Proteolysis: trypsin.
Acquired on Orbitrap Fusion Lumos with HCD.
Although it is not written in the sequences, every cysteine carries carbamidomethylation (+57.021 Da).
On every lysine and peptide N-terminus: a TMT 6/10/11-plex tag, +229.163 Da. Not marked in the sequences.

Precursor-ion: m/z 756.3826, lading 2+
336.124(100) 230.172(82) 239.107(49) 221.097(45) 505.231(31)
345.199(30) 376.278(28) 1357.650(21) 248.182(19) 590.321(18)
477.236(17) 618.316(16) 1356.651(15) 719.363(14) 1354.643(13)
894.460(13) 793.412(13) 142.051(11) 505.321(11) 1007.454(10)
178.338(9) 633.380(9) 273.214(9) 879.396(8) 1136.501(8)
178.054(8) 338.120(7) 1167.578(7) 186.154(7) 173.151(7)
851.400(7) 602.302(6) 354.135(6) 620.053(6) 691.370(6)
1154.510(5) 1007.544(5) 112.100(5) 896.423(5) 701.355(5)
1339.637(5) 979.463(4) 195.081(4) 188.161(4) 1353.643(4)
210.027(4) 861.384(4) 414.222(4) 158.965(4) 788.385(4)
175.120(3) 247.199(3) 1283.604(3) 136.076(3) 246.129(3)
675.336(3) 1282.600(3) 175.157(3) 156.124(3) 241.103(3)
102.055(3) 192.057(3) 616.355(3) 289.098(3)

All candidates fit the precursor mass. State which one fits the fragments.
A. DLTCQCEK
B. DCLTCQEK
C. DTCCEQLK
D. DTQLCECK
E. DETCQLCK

Best fit: B
How many b and y ions match? 8 for A, 14 for B, 4 for C, 4 for D and 4 for E.

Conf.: 99%
Peak assignments: 102.06 (imm. E); 230.17 (tag ion); 345.20 (b1); 376.28 (y1); 477.24 (a2); 505.23 (b2); 505.32 (y2); 590.32 (a3); 616.36 (y3-NH3); 618.32 (b3); 633.38 (y3); 691.37 (a4); 701.36 (b4-H2O); 719.36 (b4); 793.41 (y4); 851.40 (a5); 861.38 (b5-H2O); 879.40 (b5); 894.46 (y5); 979.46 (a6); 1007.45 (b6); 1007.54 (y6); 1136.50 (b7); 1167.58 (y7)